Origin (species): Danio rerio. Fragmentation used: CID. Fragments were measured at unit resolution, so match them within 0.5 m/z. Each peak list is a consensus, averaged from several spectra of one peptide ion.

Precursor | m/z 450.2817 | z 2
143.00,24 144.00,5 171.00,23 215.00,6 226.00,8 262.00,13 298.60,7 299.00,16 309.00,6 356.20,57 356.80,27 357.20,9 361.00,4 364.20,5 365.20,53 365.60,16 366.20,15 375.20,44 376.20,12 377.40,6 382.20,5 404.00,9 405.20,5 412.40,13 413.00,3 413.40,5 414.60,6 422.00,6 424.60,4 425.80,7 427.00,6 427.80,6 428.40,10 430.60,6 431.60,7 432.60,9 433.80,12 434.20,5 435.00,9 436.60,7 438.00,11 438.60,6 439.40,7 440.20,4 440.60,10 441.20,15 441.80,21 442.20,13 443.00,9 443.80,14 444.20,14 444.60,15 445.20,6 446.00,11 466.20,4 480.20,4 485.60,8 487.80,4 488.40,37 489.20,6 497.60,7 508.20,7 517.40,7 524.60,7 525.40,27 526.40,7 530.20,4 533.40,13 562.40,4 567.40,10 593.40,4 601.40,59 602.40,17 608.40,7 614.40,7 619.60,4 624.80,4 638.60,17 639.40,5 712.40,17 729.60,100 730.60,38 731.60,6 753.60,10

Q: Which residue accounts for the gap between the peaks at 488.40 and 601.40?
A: They sit 113.00 apart, and that matches leucine or isoleucine (L/I) (residue mass 113.08).

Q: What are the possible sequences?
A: GIQLLIDK
Certainty: very strong, 99%

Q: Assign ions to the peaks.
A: y2 (262.00) | y3 (375.20) | y4 (488.40) | y5 (601.40) | y6 (729.60) | y6^2 (365.20) | b2 (171.00) | b3 (299.00) | b4 (412.40) | b5 (525.40) | b6 (638.60) | b7 (753.60) | y6-NH3 (712.40) | a2 (143.00) | precursor-H2O^2 (441.20) | y3 iso1 (376.20) | y4 iso1 (489.20) | b5 iso1 (526.40) | y5 iso1 (602.40) | b6 iso1 (639.40) | y6 iso1 (730.60)

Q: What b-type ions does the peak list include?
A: b2, b3, b4, b5, b6 and b7.

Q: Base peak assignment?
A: The m/z 729.60 peak is y6, meaning the last 6 residues (QLLIDK), charge 1+.

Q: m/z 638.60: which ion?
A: That's b6 at m/z 638.60, in other words the first 6 residues (GIQLLI), charge 1+.

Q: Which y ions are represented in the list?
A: y2, y3, y4, y5 and y6.